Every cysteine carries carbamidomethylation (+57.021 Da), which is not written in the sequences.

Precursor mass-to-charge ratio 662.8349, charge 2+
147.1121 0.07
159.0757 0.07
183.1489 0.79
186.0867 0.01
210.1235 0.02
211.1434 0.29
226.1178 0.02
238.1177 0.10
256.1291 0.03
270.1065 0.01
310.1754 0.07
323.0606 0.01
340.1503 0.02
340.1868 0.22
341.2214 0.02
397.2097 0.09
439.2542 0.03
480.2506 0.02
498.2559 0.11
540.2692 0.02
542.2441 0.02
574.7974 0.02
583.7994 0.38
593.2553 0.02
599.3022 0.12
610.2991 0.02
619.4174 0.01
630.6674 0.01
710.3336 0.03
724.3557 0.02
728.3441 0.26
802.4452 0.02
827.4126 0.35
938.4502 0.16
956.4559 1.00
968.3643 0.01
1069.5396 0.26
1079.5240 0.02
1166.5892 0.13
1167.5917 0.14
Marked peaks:
| m/z | ion |
|---|---|
| 147.1121 | y1 |
| 159.0757 | b2 |
| 183.1489 | internal PI-CO |
| 211.1434 | internal PI |
| 238.1177 | b3-H2O |
| 256.1291 | b3 |
| 310.1754 | y2 |
| 340.1868 | internal PIE |
| 397.2097 | y3 |
| 439.2542 | internal PIEV |
| 498.2559 | b5 |
| 574.7974 | y10-H2O^2+ |
| 583.7994 | y10^2+ |
| 599.3022 | y5 |
| 710.3336 | y6-H2O |
| 728.3441 | y6 |
| 827.4126 | b8 |
| 938.4502 | y8-H2O |
| 956.4559 | y8 |
| 1069.5396 | y9 |
| 1166.5892 | y10 |
| 1167.5917 | y10 isotope |
Peptide: GTPIEVETTSYK (secure)
Calculated monoisotopic mass: 1323.6558 Da
Explained intensity: 94%
Observed mass: 1323.655 Da
Residues whose order the peaks leave open: G1-T2

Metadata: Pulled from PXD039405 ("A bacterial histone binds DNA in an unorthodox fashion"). Recorded for this sample: organism: Bdellovibrio bacteriovorus; material: cells; extract: whole cell extract; method: Q Exactive, HCD, 120 min gradient. Proteolysis: trypsin. Precursor fragmentation: HCD.